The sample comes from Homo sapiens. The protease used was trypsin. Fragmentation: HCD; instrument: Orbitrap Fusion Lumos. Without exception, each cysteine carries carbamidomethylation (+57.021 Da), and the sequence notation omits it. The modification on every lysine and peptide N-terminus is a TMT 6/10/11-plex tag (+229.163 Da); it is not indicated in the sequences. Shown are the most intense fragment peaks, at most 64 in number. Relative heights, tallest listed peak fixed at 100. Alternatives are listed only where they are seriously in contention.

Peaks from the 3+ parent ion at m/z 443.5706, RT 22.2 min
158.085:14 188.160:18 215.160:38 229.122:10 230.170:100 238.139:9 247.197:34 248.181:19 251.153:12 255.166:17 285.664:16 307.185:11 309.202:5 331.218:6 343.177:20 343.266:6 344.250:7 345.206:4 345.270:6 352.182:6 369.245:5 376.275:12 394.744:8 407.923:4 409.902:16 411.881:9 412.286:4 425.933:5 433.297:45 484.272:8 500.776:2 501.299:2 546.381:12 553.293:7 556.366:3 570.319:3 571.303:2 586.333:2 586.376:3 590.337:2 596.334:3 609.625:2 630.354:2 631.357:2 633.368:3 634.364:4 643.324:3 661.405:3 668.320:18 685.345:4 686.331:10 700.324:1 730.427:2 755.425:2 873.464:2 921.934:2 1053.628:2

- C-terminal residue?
  It is lysine (K).

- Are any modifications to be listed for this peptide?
  Yes, phosphorylation on S3.

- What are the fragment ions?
  376.275 (y1), 433.297 (y2), 546.381 (y3), 661.405 (y4), 501.299 (b2), 251.153 (b2^2+), 730.427 (y5-H3PO4), 484.272 (b2-NH3), 570.319 (b3-H3PO4), 285.664 (b3-H3PO4^2+), 685.345 (b4-H3PO4), 343.177 (b4-H3PO4^2+), 230.170 (whole tag)

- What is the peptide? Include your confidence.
  RDS(ph)DLGK, probability 99%

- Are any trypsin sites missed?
  1; cleavage was missed after R1.

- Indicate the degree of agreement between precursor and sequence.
  The mass error is -0.2 ppm, as the calculated m/z is 443.5707.